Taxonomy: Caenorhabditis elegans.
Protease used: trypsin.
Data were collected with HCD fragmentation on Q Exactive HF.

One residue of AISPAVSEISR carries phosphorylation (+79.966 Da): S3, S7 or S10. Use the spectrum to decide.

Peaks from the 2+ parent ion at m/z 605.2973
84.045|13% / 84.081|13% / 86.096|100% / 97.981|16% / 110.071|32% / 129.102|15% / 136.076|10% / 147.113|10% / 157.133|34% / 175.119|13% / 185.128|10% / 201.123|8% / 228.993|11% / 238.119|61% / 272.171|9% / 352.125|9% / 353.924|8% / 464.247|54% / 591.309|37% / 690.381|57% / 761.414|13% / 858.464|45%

It is S3, and not S7, that fits y5 at 591.309, y6 at 690.381 and y8 at 858.464. It is S3, and not S10, that fits y5 at 591.309, y6 at 690.381 and y8 at 858.464. Site assignment: S3 (AIS[+79.9663]PAVSEISR).

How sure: confident, 99%
What each peak is: 175.119 y1; 591.309 y5; 690.381 y6; 761.414 y7; 858.464 y8; 185.128 b2; 352.125 b3; 464.247 y9-H3PO4++; 157.133 a2; 201.123 internal IS; 84.045 imm. E-H2O; 86.096 imm. L/I